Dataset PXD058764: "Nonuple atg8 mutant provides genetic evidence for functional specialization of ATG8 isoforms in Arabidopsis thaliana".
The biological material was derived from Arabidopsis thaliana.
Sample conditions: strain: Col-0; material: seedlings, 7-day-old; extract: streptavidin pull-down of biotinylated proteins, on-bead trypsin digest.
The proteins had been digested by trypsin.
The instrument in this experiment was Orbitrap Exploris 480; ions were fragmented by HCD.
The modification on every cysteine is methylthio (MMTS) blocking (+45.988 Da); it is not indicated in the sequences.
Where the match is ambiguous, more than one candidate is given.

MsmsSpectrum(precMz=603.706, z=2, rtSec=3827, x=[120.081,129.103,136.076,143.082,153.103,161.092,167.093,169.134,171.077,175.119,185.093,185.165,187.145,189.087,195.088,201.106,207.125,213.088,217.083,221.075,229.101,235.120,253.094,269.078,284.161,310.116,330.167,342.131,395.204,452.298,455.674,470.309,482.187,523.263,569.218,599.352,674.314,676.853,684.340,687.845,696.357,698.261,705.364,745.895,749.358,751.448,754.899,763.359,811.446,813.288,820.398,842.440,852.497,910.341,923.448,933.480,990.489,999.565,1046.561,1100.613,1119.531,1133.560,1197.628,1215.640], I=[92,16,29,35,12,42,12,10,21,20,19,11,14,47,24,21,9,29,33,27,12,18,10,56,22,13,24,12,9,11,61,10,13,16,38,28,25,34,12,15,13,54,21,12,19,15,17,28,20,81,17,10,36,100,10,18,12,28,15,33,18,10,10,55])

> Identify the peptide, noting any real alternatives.
#1 FCPDESSACR, 99%

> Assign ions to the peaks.
910.341 [y8], 120.081 [immonium F], 813.288 [y7], 455.674 [y8^2], 269.078 [a2], 698.261 [y6], 569.218 [y5], 175.119 [y1], 482.187 [y4], 342.131 [internal-PDE]

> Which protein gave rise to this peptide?
Eukaryotic translation initiation factor 2A (At1g73180, Q9CAT3), residues 134 to 143 (shared; other genes: 2).

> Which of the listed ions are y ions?
y1, y4, y5, y6, y7 and y8.